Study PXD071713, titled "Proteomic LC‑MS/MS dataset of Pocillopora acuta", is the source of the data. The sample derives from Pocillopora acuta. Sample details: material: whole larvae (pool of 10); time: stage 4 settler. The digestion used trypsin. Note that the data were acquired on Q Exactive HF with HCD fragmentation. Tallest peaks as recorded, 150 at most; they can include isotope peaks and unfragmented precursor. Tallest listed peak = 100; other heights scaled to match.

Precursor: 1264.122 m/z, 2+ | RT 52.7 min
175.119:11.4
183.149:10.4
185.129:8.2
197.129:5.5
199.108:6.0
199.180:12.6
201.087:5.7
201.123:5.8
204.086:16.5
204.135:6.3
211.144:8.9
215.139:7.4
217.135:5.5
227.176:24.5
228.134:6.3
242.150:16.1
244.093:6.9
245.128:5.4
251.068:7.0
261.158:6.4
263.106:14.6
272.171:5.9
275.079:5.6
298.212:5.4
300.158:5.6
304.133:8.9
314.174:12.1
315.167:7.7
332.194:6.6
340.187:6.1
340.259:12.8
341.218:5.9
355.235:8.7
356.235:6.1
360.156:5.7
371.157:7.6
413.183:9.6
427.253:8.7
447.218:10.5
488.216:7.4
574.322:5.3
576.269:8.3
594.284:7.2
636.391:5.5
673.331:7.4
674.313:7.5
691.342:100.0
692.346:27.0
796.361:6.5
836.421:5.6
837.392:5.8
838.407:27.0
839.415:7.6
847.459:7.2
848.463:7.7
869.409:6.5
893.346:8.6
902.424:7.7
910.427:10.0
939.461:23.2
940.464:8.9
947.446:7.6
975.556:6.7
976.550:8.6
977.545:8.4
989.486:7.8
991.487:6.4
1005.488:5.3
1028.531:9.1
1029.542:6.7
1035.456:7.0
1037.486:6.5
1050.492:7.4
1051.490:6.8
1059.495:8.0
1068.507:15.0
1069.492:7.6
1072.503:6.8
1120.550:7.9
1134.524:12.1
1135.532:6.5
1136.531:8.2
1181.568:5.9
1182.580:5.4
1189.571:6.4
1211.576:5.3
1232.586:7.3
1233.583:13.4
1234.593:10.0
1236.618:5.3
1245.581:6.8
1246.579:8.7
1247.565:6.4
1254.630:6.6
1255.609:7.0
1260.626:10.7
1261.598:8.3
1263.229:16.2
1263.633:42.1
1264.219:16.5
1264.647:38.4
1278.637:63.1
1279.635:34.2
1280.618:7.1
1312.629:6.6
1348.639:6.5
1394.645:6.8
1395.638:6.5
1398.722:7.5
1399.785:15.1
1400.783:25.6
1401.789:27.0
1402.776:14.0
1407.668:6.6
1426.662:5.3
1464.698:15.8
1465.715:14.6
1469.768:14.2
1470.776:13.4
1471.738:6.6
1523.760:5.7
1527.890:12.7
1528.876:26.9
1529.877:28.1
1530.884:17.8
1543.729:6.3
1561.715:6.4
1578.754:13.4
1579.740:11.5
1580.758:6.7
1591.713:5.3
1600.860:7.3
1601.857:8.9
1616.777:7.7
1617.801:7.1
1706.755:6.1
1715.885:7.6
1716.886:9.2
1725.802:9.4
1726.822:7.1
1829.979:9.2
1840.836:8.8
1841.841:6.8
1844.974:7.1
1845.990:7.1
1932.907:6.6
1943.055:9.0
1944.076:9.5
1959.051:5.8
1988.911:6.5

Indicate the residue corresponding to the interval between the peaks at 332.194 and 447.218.
Observed 115.024, residue mass 115.027, matched to aspartate (D).

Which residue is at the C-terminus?
K = lysine.

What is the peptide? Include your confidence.
#1 LILAEFDFNGEPLETFPFDQGK (confidence 99%)

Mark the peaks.
199.180: a2 | 204.135: y2 | 227.176: b2 | 298.212: int. ILA | 315.167: y3-NH3 | 332.194: y3 | 340.187: int. EPL | 340.259: b3 | 360.156: int. PFD | 427.253: int. ILAE | 447.218: y4 | 488.216: int. PFDQ | 576.269: y5-H2O | 594.284: y5 | 673.331: y6-H2O | 674.313: y6-NH3 | 691.342: y6 | 692.346: y6+i | 838.407: y7 | 839.415: y7+i | 939.461: y8 | 940.464: y8+i | 1050.492: y9-H2O | 1051.490: y9-H2O+i | 1068.507: y9 | 1120.550: b10 | 1181.568: y10 | 1182.580: y10+i | 1232.586: b11-NH3 | 1255.609: prec-NH3^2 | 1260.626: y11-H2O | 1261.598: y11-NH3 | 1278.637: y11 | 1279.635: y11+i | 1407.668: y12 | 1464.698: y13 | 1561.715: y14-NH3 | 1578.754: y14 | 1725.802: y15 | 1840.836: y16 | 1841.841: y16+i

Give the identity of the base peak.
The identity of the m/z 691.342 peak is y6: the last 6 residues (PFDQGK), charge 1+.

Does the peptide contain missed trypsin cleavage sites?
None.

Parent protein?
Sulfide:quinone oxidoreductase, mitochondrial (pdam_00001077, A0A3M6V267, Pocillopora damicornis), residues 378 to 399; it is shared, with other genes numbering 1.

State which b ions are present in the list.
b2, b3 and b10.